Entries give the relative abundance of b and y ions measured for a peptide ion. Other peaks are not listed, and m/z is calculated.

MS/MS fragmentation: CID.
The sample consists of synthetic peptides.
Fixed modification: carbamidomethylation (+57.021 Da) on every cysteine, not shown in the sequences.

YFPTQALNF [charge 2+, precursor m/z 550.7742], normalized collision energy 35
166.086 38 y_1+
280.129 50 y_2+
311.139 16 b_2+
393.213 30 y_3+
408.192 3 b_3+
464.250 55 y_4+
509.239 11 b_4+
592.309 11 y_5+
637.298 57 b_5+
693.357 8 y_6+
708.335 43 b_6+
790.409 19 y_7+
821.419 100 b_7+
935.462 66 b_8+
937.478 7 y_8+

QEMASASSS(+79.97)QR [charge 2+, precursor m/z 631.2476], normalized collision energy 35
258.108 12 b_2+
303.178 18 y_2+
389.149 14 b_3+
401.658 6 y_7++
437.177 9 y_8++
460.186 21 b_4+
470.176 26 y_3+
502.697 24 y_9++
547.218 17 b_5+
557.208 39 y_4+
567.218 8 y_10++
618.255 14 b_6+
644.240 98 y_5+
705.287 7 b_7+
715.277 63 y_6+
792.319 2 b_8+
802.309 100 y_7+
873.346 36 y_8+
959.318 2 b_9+
1004.387 33 y_9+

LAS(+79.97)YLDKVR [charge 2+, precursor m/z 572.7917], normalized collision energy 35
175.119 9 y_1+
185.128 8 b_2+
274.187 11 y_2+
315.700 2 y_5++
352.127 12 b_3+
397.232 20 y_6++
402.282 84 y_3+
480.731 92 y_7++
515.190 100 b_4+
516.250 13 y_8++
517.309 27 y_4+
630.393 21 y_5+
743.301 31 b_6+
793.457 47 y_6+
871.396 6 b_7+
960.455 8 y_7+
970.465 4 b_8+

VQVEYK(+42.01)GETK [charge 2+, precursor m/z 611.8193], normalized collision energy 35
228.134 30 b_2+
248.160 5 y_2+
327.203 11 b_3+
377.203 3 y_3+
434.225 17 y_4+
456.245 6 b_4+
498.256 4 y_8++
562.285 7 y_9++
604.330 10 y_5+
767.393 20 y_6+
789.414 12 b_6+
846.436 2 b_7+
896.436 41 y_7+
975.478 11 b_8+
995.504 100 y_8+
1076.526 5 b_9+

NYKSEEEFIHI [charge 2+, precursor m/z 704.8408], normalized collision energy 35
269.161 27 y_2+
278.114 8 b_2+
329.682 3 y_5++
376.167 2 b_6++
382.245 8 y_3+
406.208 4 b_3+
440.688 4 b_7++
458.724 5 y_7++
493.241 4 b_4+
502.240 2 y_8++
514.222 1 b_8++
529.313 13 y_4+
566.288 51 y_9++
570.764 3 b_9++
622.283 13 b_5+
639.293 100 b_10++
647.819 23 y_10++
658.356 14 y_5+
751.326 6 b_6+
787.398 9 y_6+
880.368 13 b_7+
916.441 10 y_7+
1003.473 60 y_8+
1027.437 10 b_8+
1131.568 18 y_9+
1140.521 44 b_9+

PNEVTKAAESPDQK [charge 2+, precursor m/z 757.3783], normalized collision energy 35
275.171 23 y_2+
341.146 25 b_3+
390.198 7 y_3+
423.204 6 y_8++
440.214 23 b_4+
470.740 3 b_9++
487.251 26 y_4+
514.256 2 b_10++
537.775 2 y_10++
541.262 8 b_5+
574.283 65 y_5+
587.309 1 y_11++
620.296 3 b_12++
651.830 14 y_12++
669.357 18 b_6+
684.326 7 b_13++
703.326 24 y_6+
708.852 19 y_13++
740.394 36 b_7+
774.363 29 y_7+
811.431 12 b_8+
845.400 55 y_8+
940.473 60 b_9+
973.495 21 y_9+
1027.505 33 b_10+
1074.543 41 y_10+
1124.558 2 b_11+
1173.611 13 y_11+
1239.585 100 b_12+
1302.654 5 y_12+
1367.644 5 b_13+

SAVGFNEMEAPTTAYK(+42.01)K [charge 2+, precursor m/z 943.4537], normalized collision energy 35
317.218 4 y_2+
461.256 2 y_8++
462.235 3 b_5+
480.282 14 y_3+
525.777 2 y_9++
551.319 9 y_4+
576.278 4 b_6+
591.297 2 y_10++
652.366 8 y_5+
705.320 4 b_7+
753.414 4 y_6+
814.885 13 y_14++
836.361 7 b_8+
850.467 100 y_7+
864.419 18 y_15++
870.401 2 b_16++
921.504 72 y_8+
965.403 14 b_9+
1036.440 21 b_10+
1050.547 27 y_9+
1133.493 2 b_11+
1181.587 26 y_10+
1234.541 2 b_12+
1310.630 17 y_11+
1335.589 7 b_13+
1406.626 14 b_14+
1424.673 17 y_12+
1569.689 4 b_15+
1628.762 2 y_14+
1739.795 5 b_16+

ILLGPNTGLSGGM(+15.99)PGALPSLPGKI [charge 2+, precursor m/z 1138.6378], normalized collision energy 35
414.271 42 y_4+
527.355 6 y_5+
598.839 1 y_12++
608.377 2 b_6+
614.387 2 y_6+
709.424 2 b_7+
711.440 100 y_7+
766.446 1 b_8+
824.524 24 y_8+
834.953 1 y_18++
879.530 4 b_9+
895.561 3 y_9+
940.501 17 y_20++
952.583 2 y_10+
966.562 3 b_10+
969.012 30 y_21++
1023.583 2 b_11+
1025.554 23 y_22++
1049.635 62 y_11+
1080.605 3 b_12+
1082.096 2 y_23++
1196.671 4 y_12+
1227.640 25 b_13+
1253.692 5 y_13+
1310.714 12 y_14+
1381.714 1 b_15+
1397.746 18 y_15+
1452.752 11 b_16+
1510.830 2 y_16+
1565.836 55 b_17+
1567.851 29 y_17+
1668.899 3 y_18+
1749.920 2 b_19+
1863.004 24 b_20+
1937.016 1 y_21+

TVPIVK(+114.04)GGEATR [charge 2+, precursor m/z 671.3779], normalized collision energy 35
276.167 1 y_2+
298.176 1 b_3+
411.260 1 b_4+
466.251 1 y_8++
510.329 1 b_5+
533.268 1 y_5+
571.320 100 y_10++
584.322 1 b_11++
590.289 6 y_6+
620.854 2 y_11++
752.466 2 b_6+
809.488 2 b_7+
832.427 3 y_7+
931.496 2 y_8+
1141.632 4 y_10+
1167.637 1 b_11+

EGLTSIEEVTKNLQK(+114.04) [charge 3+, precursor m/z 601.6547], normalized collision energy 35
187.071 2 b_2+
261.156 17 y_1+
372.722 6 y_5++
389.214 7 y_2+
423.246 3 y_6++
472.780 5 y_7++
488.235 1 b_5+
502.298 10 y_3+
537.301 8 y_8++
594.311 2 b_11++
616.341 10 y_4+
651.333 1 b_12++
658.364 63 y_10++
701.880 100 y_11++
707.875 2 b_13++
730.362 2 b_7+
744.436 3 y_5+
752.404 31 y_12++
771.904 17 b_14++
808.946 5 y_13++
837.457 3 y_14++
845.484 4 y_6+
859.404 3 b_8+
944.552 2 y_7+

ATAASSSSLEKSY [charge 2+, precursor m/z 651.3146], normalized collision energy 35
244.129 5 b_3+
269.113 37 y_2+
315.166 11 b_4+
363.687 2 y_6++
397.208 46 y_3+
402.198 6 b_5+
407.203 3 y_7++
450.719 5 y_8++
489.230 25 b_6+
494.235 8 y_9++
517.262 21 b_11++
526.251 34 y_4+
529.754 13 y_10++
560.778 100 b_12++
565.272 28 y_11++
576.262 61 b_7+
615.796 33 y_12++
639.335 43 y_5+
663.294 3 b_8+
726.367 26 y_6+
776.378 10 b_9+
813.399 45 y_7+
900.431 26 y_8+
905.421 48 b_10+
987.463 37 y_9+
1033.516 63 b_11+
1058.500 25 y_10+
1120.548 59 b_12+
1129.537 16 y_11+